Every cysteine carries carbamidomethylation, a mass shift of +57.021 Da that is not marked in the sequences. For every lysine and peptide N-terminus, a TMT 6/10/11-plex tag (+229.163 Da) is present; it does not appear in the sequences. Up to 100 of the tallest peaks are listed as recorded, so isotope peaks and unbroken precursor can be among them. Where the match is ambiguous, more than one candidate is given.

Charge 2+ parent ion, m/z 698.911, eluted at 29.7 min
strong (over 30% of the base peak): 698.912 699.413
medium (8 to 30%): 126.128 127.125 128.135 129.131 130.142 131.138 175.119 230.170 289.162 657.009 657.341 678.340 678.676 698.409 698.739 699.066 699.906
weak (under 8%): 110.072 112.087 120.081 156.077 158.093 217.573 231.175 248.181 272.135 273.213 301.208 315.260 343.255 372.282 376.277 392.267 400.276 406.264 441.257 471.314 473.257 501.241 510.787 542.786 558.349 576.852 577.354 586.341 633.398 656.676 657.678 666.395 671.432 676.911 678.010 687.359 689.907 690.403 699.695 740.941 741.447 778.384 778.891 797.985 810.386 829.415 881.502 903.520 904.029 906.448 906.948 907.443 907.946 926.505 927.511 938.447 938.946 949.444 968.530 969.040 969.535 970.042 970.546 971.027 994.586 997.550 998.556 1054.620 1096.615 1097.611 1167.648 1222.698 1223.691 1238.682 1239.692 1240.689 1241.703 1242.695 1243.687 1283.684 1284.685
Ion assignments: y1 +R at 175.119, y8 at 926.505, y9 +A at 997.550, y10 +V at 1096.615, b1 +A at 301.208, b2 +V at 400.276, b3 +A at 471.314, b7 at 881.502, b8 +L at 994.586, b10 +LD at 1222.698, y1-NH3 at 158.093, y2-H2O at 272.135, a1 at 273.213, a2 at 372.282, prec-H2O²⁺ at 689.907, prec²⁺ at 698.912, Imm-R-NH3 at 112.087, whole tag at 230.170, reporter ion at 126.128, reporter ion at 127.125, reporter ion at 128.135, reporter ion at 129.131, reporter ion at 130.142, reporter ion at 131.138, whole tag+i at 231.175, prec-H2O²⁺+i at 690.403, prec²⁺+i at 699.413, y8+i at 927.511, y9+i at 998.556, y10+i at 1097.611
Candidates, best first: {"AVAPQQGLLDR": "confident"}
Calculated mass: 1395.8037 Da
Matched intensity: 57%
Bonds covered: 6 of 10
Taxon: Rattus norvegicus
Precursor neutral mass: 1395.807 Da

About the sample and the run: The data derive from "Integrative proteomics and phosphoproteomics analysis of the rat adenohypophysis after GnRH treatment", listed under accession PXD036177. Organism(s): Rattus norvegicus. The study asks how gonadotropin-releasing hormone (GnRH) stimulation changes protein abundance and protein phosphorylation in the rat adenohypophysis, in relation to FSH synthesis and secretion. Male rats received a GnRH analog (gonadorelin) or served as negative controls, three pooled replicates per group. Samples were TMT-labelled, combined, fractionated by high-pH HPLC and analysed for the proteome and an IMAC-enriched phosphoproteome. Conditions of this sample: material: adenohypophysis; multiplexed conditions: negative control and GnRH (gonadorelin) treated. Proteins were proteolysed with trypsin. Precursors were fragmented using HCD; instrument: Q Exactive HF.